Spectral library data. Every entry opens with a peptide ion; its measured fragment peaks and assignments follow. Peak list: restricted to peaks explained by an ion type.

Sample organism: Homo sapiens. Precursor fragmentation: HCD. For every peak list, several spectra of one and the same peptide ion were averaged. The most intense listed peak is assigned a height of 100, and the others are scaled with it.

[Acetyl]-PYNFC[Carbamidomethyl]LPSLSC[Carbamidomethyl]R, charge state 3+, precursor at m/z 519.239
112.08 8 a_1
120.08 6 immonium F
133.04 7 immonium C(cam)
157.10 4 internal-PS-CO
167.08 2 internal-PS-H2O
175.12 4 y_1
185.09 4 internal-PS
248.07 1 internal-SC[Carbamidomethyl]
262.12 1 internal-NF
275.14 5 a_2
278.11 1 internal-YN
285.12 12 b_2-H2O
303.13 7 b_2
317.14 11 y_2-H2O
318.12 2 y_2-NH3
335.15 2 y_2
351.17 2 y_6-H2O 2+
360.18 29 y_6 2+
399.17 4 b_3-H2O
405.16 3 y_3-NH3
417.18 43 b_3
422.15 1 internal-NFC[Carbamidomethyl]
422.18 14 y_3
535.27 17 y_4
536.25 9 a_4
546.24 3 b_4-H2O
564.25 32 b_4
604.29 2 y_5-H2O
605.28 1 y_5-NH3
622.30 37 y_5
696.28 5 a_5
701.34 18 y_6-H2O
707.25 3 b_5-NH3
719.35 100 y_6
724.28 14 b_5
832.43 2 y_7
837.36 1 b_6
Match probability: 99%